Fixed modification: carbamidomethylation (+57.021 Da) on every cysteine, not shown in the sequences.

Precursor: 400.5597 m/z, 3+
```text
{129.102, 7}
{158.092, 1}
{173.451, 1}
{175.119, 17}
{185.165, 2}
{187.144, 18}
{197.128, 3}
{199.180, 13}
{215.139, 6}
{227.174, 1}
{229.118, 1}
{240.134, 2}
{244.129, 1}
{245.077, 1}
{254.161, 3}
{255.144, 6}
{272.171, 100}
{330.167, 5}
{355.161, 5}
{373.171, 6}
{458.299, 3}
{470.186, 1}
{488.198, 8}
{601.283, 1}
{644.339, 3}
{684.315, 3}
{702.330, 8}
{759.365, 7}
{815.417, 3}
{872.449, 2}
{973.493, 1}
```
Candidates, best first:
  LLTLDEKDPR [very strong, 99%]
Mods: none | Theoretical neutral mass: 1198.6558 Da | Error: +1.3 ppm | Bonds covered: 6 of 9 | Organism: Homo sapiens | Measured neutral mass: 1198.657 Da | Residues whose order the peaks leave open: E6-D8
Matched peaks: 158.092: y1-NH3+ | 175.119: y1+ | 187.144: int(LT-CO) | 197.128: int(LT-H2O) | 199.180: a2+ | 215.139: int(LT) | 227.174: b2+ | 229.118: int(LD) | 244.129: int(KD) | 245.077: int(DE) | 254.161: y2-H2O+ | 255.144: y2-NH3+ | 272.171: y2+ | 330.167: int(TLD) | 355.161: int(DEK-H2O) | 373.171: int(DEK) | 488.198: int(DEKD) | 644.339: y5+ | 759.365: y6+ | 872.449: y7+ | 973.493: y8+

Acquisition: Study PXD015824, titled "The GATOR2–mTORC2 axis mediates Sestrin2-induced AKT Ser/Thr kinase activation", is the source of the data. The origin of the sample is Homo sapiens. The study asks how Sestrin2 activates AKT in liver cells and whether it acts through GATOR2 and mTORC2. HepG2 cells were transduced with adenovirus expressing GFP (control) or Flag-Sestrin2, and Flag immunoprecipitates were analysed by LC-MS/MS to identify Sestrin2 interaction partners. Experimental condition: strain: HepG2; material: cell lysate; extract: anti-Flag pull-down; time: 24 h after adenovirus. Digest: trypsin. Instrument = Orbitrap Fusion; fragmentation = HCD.